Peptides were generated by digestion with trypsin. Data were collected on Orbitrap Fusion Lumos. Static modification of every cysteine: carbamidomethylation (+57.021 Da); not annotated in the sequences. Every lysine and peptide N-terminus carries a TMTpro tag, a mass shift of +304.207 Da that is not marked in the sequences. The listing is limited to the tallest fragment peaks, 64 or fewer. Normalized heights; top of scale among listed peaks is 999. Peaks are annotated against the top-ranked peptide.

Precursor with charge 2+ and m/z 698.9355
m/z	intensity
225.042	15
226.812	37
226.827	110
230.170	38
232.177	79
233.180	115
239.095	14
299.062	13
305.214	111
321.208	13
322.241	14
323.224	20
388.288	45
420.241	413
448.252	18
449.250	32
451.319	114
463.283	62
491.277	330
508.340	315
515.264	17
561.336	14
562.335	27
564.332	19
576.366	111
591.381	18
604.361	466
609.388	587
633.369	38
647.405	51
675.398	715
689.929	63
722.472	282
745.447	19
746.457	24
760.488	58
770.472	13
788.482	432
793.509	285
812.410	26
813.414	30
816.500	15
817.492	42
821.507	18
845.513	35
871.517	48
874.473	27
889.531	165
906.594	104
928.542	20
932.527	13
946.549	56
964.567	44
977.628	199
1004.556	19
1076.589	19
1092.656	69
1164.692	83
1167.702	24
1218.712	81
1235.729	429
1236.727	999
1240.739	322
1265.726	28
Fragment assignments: 451.319 is y(1); 508.340 is y(2); 609.388 is y(3); 722.472 is y(4); 793.509 is y(5); 906.594 is y(6); 977.628 is y(7); 420.241 is b(1); 491.277 is b(2); 604.361 is b(3); 675.398 is b(4); 788.482 is b(5); 889.531 is b(6); 946.549 is b(7); 591.381 is y(3)-H2O; 770.472 is b(5)-H2O; 871.517 is b(6)-H2O; 928.542 is b(7)-H2O; 463.283 is a(2); 576.366 is a(3); 647.405 is a(4); 760.488 is a(5); 689.929 is prec-H2O++; 305.214 is whole tag
Candidate sequences:
1. DALAITGK - 0.99
Measured neutral mass: 1395.856 Da
Order not shown by the fragments: none